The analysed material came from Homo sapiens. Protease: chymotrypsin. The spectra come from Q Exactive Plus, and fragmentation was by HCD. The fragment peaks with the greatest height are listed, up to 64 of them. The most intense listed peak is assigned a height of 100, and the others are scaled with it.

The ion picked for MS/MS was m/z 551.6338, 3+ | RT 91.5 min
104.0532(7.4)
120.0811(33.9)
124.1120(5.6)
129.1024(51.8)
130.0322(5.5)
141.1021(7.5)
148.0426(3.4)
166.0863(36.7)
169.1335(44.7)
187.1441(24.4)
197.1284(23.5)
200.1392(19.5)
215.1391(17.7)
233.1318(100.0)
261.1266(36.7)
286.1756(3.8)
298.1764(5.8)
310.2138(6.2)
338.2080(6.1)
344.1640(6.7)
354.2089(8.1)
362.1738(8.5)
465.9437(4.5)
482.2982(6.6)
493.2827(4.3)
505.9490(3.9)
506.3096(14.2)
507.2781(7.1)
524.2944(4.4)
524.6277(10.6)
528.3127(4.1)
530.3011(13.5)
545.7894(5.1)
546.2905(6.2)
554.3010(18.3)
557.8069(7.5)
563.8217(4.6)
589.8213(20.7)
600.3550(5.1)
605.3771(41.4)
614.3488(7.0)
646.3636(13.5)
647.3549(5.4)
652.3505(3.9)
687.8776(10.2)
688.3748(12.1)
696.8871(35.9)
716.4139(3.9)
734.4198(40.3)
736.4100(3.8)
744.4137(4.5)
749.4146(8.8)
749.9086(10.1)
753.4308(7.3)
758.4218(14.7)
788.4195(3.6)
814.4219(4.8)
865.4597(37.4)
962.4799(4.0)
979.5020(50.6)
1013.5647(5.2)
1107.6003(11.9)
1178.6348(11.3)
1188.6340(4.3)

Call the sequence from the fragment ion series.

In neutral form, the 3+ precursor at m/z 551.6338 has a mass of 1651.880 Da.

From the C-terminus, the y series, with water plus one proton (19.018) as its origin:
y1 166.0863: +147.0685 = F
y 506.3096: +340.2233 = a gap (residues unknown)
y 605.3771: +99.0675 = V
y 734.4198: +129.0427 = E
y 865.4597: +131.0399 = M
y 979.5020: +114.0423 = N
y 1107.6003: +128.0983 = K
y 1178.6348: +71.0345 = A
Step from the final y ion to the whole peptide (MH+): 474.25 = a gap (residues unknown)

b series (read from the N-terminus; start 1.007, a proton):
b2 261.1266: +260.1193 = a gap that fits L/I + M(+15.99), or P + Y (order open)
b3 362.1738: +101.0472 = T
b5 546.2905: +184.1167 = a gap that fits A + L/I (order open)

b 362.1738 plus y 1178.6348 differs from the neutral mass plus two protons by 113.09 = L/I

These singly charged ions give only part of the sequence: (260.1193 Da)TLAKNMEV(340.2233 Da)F. Any L could be I.

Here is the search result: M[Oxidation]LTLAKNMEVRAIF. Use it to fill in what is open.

Gap 260.1193 -> M[Oxidation]L (260.119)
Gap 340.2233 -> RAI (340.222)
The whole peptide comes to 1651.879 Da, against 1651.880 measured.

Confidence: 99%
Marked peaks: imm. M 104.0532; imm. F 120.0811; y1 166.0863; LT-CO internal 187.1441; b2-CH4SO 197.1284; AK internal 200.1392; LT internal 215.1391; a2 233.1318; b2 261.1266; TLA internal 286.1756; b3-CH4SO 298.1764; b3-H2O 344.1640; b3 362.1738; b5-CH4SO 482.2982; y4 506.3096; precursor-CH4SO+++ 530.3011; y9-NH3++ 545.7894; b5 546.2905; y9++ 554.3010; y10++ 589.8213; y5 605.3771; y11++ 646.3636; b11++ 652.3505; y12-NH3++ 688.3748; y12++ 696.8871; y6-H2O 716.4139; y6 734.4198; b13++ 744.4137; y13++ 753.4308; y7 865.4597; y8-NH3 962.4799; y8 979.5020; y9 1107.6003; y10 1178.6348